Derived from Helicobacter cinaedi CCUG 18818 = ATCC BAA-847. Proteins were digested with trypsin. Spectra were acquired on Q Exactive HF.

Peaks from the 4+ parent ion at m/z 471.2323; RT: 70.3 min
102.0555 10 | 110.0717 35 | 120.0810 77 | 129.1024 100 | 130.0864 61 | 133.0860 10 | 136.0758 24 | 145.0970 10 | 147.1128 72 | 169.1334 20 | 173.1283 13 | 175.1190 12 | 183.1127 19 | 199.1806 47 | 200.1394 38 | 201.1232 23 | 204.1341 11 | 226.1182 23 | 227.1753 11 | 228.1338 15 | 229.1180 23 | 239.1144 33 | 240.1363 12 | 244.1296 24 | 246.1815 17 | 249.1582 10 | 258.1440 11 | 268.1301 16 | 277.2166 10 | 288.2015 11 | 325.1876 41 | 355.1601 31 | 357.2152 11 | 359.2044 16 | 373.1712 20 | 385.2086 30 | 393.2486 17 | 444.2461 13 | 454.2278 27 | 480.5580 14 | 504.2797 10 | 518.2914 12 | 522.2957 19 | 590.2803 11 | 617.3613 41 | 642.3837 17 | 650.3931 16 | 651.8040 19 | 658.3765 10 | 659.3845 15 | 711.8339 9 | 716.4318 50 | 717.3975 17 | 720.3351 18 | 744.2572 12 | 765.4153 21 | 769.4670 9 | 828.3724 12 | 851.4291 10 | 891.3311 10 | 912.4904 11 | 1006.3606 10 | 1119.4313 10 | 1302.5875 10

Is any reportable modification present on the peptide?
The answer is yes: carbamidomethylation on C7.

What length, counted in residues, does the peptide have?
15 residues.

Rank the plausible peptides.
ILDTHTC[Carbamidomethyl]EFDKEFVK, 0.99

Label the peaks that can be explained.
102.06 is E immonium | 110.07 is H immonium | 120.08 is F immonium | 129.10 is y1-H2O | 130.09 is y1-NH3 | 147.11 is y1 | 199.18 is a2 | 227.18 is b2 | 246.18 is y2 | 355.16 is int DKE-H2O | 373.17 is int DKE | 393.25 is y3 | 480.56 is y11^3 | 504.28 is y4-H2O | 522.30 is y4 | 590.28 is y14^3 | 650.39 is y5 | 651.80 is y10^2 | 720.34 is y11^2 | 765.42 is y6 | 828.37 is y13^2 | 912.49 is y7 | 1302.59 is y10

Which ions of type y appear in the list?
y1, y2, y3, y4, y5, y6, y7, y10, y11, y13 and y14.